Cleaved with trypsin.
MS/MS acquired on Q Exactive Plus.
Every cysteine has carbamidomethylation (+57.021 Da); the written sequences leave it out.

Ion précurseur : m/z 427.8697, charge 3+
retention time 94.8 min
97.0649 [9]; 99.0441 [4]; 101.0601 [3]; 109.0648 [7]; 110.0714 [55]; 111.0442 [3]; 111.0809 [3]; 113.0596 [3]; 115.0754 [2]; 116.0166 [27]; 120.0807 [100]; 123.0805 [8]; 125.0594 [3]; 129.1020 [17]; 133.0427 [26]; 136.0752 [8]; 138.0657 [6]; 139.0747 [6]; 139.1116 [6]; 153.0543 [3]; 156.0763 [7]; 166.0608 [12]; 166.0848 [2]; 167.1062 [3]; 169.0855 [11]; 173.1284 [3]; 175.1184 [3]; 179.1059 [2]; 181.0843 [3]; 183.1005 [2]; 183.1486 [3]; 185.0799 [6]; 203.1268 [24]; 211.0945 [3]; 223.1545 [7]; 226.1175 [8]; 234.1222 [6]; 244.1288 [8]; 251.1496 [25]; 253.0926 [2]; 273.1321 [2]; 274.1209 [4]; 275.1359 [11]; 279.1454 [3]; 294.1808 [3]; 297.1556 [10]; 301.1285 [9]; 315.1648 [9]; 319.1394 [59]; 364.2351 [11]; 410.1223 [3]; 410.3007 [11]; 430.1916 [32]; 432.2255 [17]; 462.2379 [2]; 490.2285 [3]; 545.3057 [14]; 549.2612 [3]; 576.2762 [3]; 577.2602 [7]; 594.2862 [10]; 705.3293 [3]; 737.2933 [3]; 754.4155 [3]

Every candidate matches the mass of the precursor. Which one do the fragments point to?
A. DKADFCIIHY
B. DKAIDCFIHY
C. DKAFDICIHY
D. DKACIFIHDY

The answer is A.

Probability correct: 0.99
Fragment annotation:
m/z 319.1394: y2
m/z 432.2255: y3
m/z 545.3057: y4
m/z 705.3293: y5
m/z 244.1288: b2
m/z 315.1648: b3
m/z 430.1916: b4
m/z 577.2602: b5
m/z 737.2933: b6
m/z 301.1285: y2-H2O
m/z 226.1175: b2-H2O
m/z 297.1556: b3-H2O
m/z 549.2612: a5
m/z 223.1545: internal IH-CO
m/z 251.1496: internal IH
m/z 274.1209: internal CI
m/z 364.2351: internal IIH
m/z 110.0714: Imm-H
m/z 120.0807: Imm-F
m/z 133.0427: Imm-C(cam)
m/z 136.0752: Imm-Y